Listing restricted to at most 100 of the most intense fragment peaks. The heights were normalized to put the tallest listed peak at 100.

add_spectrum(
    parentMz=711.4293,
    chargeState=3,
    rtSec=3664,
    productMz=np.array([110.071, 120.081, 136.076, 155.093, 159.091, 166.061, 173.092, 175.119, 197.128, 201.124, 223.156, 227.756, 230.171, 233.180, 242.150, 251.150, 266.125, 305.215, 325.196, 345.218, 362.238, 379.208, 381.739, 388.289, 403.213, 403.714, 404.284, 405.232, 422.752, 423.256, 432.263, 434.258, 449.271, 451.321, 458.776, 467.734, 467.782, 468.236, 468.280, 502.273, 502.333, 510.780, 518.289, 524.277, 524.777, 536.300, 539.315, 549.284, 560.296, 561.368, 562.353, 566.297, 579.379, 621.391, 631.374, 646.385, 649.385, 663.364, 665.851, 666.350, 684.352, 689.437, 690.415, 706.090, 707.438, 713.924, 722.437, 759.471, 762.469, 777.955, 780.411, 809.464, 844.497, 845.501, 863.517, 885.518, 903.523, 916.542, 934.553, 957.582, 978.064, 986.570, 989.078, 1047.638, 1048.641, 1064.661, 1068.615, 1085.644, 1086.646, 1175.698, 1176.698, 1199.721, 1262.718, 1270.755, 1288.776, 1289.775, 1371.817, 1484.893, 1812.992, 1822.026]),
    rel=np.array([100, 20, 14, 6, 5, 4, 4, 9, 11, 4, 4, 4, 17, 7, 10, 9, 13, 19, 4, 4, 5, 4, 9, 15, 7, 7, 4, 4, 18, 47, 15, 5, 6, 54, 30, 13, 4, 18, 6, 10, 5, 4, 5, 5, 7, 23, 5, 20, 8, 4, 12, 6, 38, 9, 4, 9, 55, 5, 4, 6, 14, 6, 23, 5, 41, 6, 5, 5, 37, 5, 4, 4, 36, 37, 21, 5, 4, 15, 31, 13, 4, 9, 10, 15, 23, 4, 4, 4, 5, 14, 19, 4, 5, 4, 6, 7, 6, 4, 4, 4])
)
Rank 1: (tmtpro)-GSSILTALQLHQQK(tmtpro)
Match confidence: near certain, 99%
Chemical formula: C82[13C]14H164N22[15N]4O27
Calculated mass: 2131.2610 Da
Explained intensity: 58%
Bonds covered: 13 of 13
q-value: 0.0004
Protein match: DNA repair protein XRCC3 (XRCC3, O43542)
Protein positions: 59-72
Precursor neutral mass: 2131.266 Da
Peak identities:
ion	m/z
y1	451.321
y2	579.379
y3	707.438
y4	844.497
y4^2+	422.752
y5	957.582
y6	1085.644
b1	362.238
b2	449.271
b3	536.300
b4	649.385
b5	762.469
b6	863.517
b7	934.553
b8	1047.638
b9	1175.698
b10	1288.776
y2-H2O	561.368
y2-NH3	562.353
y3-NH3	690.415
y6-NH3	1068.615
b3-H2O	518.289
b4-H2O	631.374
b6-H2O	845.501
b7-H2O	916.542
a4	621.391
int TA	173.092
int SI	201.124
int LH-CO	223.156
int LQ	242.150
int LH	251.150
int HQ	266.125
int QLH	379.208
imm(H)	110.071
intact tag	305.215
y6 iso1	1086.646
b9 iso1	1176.698
b10 iso1	1289.775

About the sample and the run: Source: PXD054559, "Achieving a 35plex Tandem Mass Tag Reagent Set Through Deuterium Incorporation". Biological source: Homo sapiens. The sample: material: cells. The sample was digested using trypsin. Dissociation method: HCD.